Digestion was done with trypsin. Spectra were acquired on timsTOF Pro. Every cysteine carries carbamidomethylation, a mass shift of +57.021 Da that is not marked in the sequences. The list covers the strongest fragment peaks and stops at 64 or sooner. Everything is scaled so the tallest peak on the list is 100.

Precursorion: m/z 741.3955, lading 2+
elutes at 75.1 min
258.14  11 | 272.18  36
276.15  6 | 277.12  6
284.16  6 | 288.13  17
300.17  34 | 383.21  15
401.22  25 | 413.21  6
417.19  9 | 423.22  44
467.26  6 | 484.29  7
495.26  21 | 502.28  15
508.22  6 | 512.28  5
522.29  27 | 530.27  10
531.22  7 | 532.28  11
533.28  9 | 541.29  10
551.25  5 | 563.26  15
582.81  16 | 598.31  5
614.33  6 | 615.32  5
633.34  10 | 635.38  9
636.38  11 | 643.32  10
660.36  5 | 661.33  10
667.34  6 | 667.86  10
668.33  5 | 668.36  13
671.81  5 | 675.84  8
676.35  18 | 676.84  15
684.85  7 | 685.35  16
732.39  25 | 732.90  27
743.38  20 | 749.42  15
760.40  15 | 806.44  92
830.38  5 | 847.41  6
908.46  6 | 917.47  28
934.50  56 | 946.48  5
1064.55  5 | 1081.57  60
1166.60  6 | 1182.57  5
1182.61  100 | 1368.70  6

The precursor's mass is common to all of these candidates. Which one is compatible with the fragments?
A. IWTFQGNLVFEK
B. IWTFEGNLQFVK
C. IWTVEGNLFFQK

It's A: IWTFQGNLVFEK. Counting the matched b and y ions gives 16 for A, 8 for B and 7 for C.

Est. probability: 99%
Marked peaks:
258.14 → y2-H2O
272.18 → a2
276.15 → y2
277.12 → internal FE
288.13 → internal WT
300.17 → b2
383.21 → b3-H2O
401.22 → b3
413.21 → internal QGNL
423.22 → y3
522.29 → y4
530.27 → b4-H2O
532.28 → y9-H2O 2+
541.29 → y9 2+
563.26 → internal WTFQ
582.81 → y10-H2O 2+
635.38 → y5
675.84 → y11-H2O 2+
676.35 → b5
684.85 → y11 2+
732.39 → p-H2O 2+
732.90 → p-H2O 2+ isotope
749.42 → y6
806.44 → y7
830.38 → b7-NH3
847.41 → b7
917.47 → y8-NH3
934.50 → y8
1064.55 → y9-NH3
1081.57 → y9
1182.61 → y10
1368.70 → y11